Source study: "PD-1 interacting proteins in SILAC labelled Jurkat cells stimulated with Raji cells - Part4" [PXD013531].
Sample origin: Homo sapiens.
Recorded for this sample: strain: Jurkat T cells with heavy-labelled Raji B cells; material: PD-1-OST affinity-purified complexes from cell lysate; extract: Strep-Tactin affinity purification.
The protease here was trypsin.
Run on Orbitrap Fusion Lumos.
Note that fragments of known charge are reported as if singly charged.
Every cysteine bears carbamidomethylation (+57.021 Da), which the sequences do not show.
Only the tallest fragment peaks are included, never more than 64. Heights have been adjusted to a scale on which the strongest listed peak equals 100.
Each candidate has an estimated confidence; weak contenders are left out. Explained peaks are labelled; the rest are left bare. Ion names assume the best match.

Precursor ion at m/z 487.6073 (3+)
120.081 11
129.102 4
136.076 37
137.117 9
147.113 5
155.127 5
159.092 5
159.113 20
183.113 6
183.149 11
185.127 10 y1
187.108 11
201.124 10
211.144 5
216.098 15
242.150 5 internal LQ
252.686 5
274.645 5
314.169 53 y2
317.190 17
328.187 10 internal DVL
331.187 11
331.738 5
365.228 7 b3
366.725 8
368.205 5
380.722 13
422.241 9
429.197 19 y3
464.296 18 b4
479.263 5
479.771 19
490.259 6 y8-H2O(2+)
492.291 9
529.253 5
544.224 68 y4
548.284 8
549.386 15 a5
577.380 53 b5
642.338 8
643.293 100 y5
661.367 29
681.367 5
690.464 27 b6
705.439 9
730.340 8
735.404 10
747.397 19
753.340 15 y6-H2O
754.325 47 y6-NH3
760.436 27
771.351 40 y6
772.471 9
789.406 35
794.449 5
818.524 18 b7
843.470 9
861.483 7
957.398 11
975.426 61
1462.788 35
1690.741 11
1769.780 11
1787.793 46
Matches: {"LK(+8)DVLLQVDDER(+10)": "99%"}
Molecular formula: C50[13C]12H107N11[15N]6O22
Precursor error: -0.0 ppm
Matched intensity: 45%
Bonds covered: 9 of 11
Residues the ladder does not order: L1-D3